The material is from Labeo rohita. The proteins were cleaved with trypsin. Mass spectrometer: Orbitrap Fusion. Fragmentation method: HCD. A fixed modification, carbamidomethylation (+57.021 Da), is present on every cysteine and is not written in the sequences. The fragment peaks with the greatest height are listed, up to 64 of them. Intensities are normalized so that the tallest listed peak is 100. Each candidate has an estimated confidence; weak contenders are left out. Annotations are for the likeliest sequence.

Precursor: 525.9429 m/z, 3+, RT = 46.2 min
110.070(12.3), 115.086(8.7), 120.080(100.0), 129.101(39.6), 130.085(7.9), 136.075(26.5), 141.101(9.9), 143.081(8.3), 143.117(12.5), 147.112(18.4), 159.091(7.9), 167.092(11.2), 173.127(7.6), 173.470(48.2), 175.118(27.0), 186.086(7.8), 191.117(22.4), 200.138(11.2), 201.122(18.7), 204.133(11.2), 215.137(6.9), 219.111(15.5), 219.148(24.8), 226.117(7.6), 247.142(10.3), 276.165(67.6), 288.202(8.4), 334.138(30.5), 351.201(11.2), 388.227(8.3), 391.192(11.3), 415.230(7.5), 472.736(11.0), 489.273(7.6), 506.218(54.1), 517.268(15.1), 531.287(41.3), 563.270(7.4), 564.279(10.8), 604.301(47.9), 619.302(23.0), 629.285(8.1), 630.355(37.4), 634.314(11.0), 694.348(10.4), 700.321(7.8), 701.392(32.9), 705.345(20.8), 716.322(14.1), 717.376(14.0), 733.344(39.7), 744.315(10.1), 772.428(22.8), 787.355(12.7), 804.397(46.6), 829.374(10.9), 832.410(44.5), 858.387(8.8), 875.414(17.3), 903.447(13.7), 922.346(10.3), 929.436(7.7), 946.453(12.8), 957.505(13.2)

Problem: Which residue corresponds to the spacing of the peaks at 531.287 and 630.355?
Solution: Subtraction gives 99.068, which matches the residue mass of valine (V) (99.068).

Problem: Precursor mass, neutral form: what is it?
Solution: 1574.807 Da, i.e. (m/z − 1.00728) × 3.

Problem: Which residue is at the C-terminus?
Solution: Arginine, i.e. R.

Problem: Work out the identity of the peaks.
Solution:
mz,ion
115.09,internal-AA-CO
120.08,F immonium
143.08,internal-AA
175.12,y1
186.09,internal-AN
200.14,b2
219.15,internal-FV-CO
247.14,internal-FV
276.17,y2
351.20,b7++
391.19,y3
415.23,internal-PFVA
506.22,y4
531.29,b5
619.30,y5
630.36,b6
701.39,b7
716.32,y6-NH3
733.34,y6
772.43,b8
787.36,y7-NH3
858.39,y8-NH3
875.41,y8
929.44,y9-NH3
946.45,y9
957.51,b10

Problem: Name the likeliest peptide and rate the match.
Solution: KASPFVAAANIDDTR (firm)
Probably co-isolated: FADLSEAAAR (2+), giving b2 219.11, b3 334.14, y4 388.23, y5 517.27, y6 604.30, y8 832.41, y9 903.45